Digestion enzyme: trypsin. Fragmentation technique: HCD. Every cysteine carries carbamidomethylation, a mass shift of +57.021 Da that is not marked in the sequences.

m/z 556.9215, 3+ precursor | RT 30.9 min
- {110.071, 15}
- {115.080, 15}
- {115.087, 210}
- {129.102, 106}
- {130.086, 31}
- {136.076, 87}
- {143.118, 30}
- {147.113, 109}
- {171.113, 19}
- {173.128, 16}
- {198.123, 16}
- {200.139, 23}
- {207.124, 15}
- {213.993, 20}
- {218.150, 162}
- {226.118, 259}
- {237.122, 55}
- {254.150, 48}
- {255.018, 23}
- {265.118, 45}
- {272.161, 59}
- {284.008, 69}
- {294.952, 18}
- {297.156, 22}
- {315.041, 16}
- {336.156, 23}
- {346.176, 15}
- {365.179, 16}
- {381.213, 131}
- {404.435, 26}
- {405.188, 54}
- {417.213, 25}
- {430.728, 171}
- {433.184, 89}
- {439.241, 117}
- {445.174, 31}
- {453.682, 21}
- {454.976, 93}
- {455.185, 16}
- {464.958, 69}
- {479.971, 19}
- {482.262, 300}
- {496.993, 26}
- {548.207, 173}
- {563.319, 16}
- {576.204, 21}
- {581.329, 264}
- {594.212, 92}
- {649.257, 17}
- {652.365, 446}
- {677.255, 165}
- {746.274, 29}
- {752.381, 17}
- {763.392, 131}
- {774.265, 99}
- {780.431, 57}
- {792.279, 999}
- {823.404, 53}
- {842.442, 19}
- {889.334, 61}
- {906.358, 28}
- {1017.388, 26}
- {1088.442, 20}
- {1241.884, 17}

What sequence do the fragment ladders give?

Precursor m/z = 556.9215, charge = 3+, neutral mass = 1667.743 Da.

We read the y series from the C-terminus, starting from water plus a proton (19.018):
y1 147.113: +128.095 = K
y2 218.150: +71.037 = A
y3 381.213: +163.063 = Y
y4 482.262: +101.049 = T
y5 581.329: +99.067 = V
y6 652.365: +71.036 = A
y7 780.431: +128.066 = Q
Delta (MH+ - last y): 888.32 = an unassigned stretch

From the N-terminus, the b series, with one proton (1.007) as its origin:
b ion 433.184: +432.177 = an unassigned stretch
b ion 548.207: +115.023 = D
b ion 677.255: +129.048 = E
b ion 792.279: +115.024 = D
b ion 889.334: +97.055 = P
b ion 1017.388: +128.054 = Q
b ion 1088.442: +71.054 = A

So far the sequence reads <432.177>DEDPQAVTYAK, with masses in place of the unread parts.

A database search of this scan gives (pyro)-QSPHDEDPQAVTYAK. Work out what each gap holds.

432.177 Da is (pyro)-QSPH, whose residues add up to 432.176.
Calculated mass 1667.743 Da; observed 1667.743 Da.

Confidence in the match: 0.99
Annotation:
110.07 imm. H
129.10 y1-H2O
130.09 y1-NH3
136.08 imm. Y
143.12 internal-AV-CO
147.11 y1
171.11 internal-AV
198.12 internal-PQ-CO
200.14 y2-H2O
218.15 y2
226.12 internal-PQ
237.12 internal-TY-CO
254.15 internal-AVT-H2O
265.12 internal-TY
272.16 internal-AVT
297.16 internal-PQA
336.16 internal-TYA
381.21 y3
405.19 a4
430.73 y8-NH3²⁺
433.18 b4
439.24 y8²⁺
445.17 b8²⁺
482.26 y4
548.21 b5
563.32 y5-H2O
581.33 y5
594.21 internal-PHDED
649.26 a6
652.37 y6
677.26 b6
763.39 y7-NH3
774.27 b7-H2O
780.43 y7
792.28 b7
889.33 b8
1017.39 b9
1088.44 b10